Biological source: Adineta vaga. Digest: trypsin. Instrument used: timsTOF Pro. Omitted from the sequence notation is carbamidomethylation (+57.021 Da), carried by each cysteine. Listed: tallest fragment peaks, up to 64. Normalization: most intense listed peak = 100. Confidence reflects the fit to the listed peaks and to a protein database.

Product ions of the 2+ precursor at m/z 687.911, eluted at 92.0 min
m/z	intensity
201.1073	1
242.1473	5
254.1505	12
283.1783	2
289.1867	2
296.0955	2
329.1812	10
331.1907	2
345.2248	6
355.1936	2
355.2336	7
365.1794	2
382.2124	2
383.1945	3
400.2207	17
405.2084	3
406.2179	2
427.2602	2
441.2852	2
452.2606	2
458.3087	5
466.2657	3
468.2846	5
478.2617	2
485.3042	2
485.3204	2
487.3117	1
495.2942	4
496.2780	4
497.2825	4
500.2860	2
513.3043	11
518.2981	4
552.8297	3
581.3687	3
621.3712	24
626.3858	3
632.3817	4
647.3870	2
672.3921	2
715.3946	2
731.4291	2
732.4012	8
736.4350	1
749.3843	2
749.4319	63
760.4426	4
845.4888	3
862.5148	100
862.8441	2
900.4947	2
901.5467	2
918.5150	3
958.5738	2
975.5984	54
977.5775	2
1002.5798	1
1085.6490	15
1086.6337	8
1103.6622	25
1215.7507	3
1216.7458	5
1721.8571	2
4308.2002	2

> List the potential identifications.
ASLQILQYLLGR
P(correct): 99%
Close rivals: none close

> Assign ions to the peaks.
b3-H2O = 254.1505; int. SLQ = 329.1812; y3 = 345.2248; int. LQI = 355.2336; b4-H2O = 382.2124; b4-NH3 = 383.1945; b4 = 400.2207; y4-NH3 = 441.2852; y4 = 458.3087; b5-H2O = 495.2942; b5-NH3 = 496.2780; b5 = 513.3043; int. ILQY = 518.2981; y5 = 621.3712; b6 = 626.3858; y6-NH3 = 732.4012; b7-H2O = 736.4350; y6 = 749.4319; y7-NH3 = 845.4888; y7 = 862.5148; y8-NH3 = 958.5738; y8 = 975.5984; y9-NH3 = 1086.6337; y9 = 1103.6622; y10 = 1216.7458

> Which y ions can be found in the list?
y3, y4, y5, y6, y7, y8, y9 and y10.

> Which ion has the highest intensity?
m/z 862.5148, ion y7, the last 7 residues (LQYLLGR), charge 1+.

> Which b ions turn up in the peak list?
b4, b5 and b6.